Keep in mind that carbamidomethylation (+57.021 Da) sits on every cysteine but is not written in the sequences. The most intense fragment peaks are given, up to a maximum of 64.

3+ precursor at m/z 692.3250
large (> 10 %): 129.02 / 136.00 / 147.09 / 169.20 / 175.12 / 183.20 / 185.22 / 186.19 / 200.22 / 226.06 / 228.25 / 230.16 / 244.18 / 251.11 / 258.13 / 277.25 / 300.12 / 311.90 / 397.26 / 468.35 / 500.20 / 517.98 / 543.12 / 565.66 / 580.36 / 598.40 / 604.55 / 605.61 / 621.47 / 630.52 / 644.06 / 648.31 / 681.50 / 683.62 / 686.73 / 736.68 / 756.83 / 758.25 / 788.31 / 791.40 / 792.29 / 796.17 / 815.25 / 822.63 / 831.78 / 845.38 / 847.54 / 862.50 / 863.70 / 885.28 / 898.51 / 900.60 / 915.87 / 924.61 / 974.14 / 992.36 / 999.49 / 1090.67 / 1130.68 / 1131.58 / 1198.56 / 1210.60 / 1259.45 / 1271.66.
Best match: QVADAMTVEMHAGLASDGGSK - confident
Mods: none | Chemical formula: C84H139N25O32S2 | Precursor error: +3.5 ppm | Matched intensity: 30% | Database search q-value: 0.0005 | From protein: Hexokinase-1 (HXK1, Q42525) | Position in protein: 57-77 | Species: Arabidopsis thaliana | Precursor neutral mass: 2073.953 Da | Order not fixed by the main ion series: A3-D4, M6-V8, G13-L14, A15-S20
Interpreted peaks: {"y1": 147.09, "y7": 621.47, "y9": 791.40, "y10": 862.50, "y11": 999.49, "y11²⁺": 500.20, "y12": 1130.68, "y12²⁺": 565.66, "y13": 1259.45, "y13²⁺": 630.52, "y16²⁺": 796.17, "y17²⁺": 831.78, "y19²⁺": 924.61, "y20²⁺": 974.14, "b2": 228.25, "a2": 200.22}

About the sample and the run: The sample was sourced from Arabidopsis thaliana. Sample conditions: treatment: mock; material: seedlings; time: 2 h treatment; extract: anti-GFP immunoprecipitate, MAKR5 gel band 60-100 kDa. Digestion enzyme: trypsin. The mass spectrometer was Orbitrap Fusion. Low-resolution MS/MS; allow 0.5 m/z on fragment masses.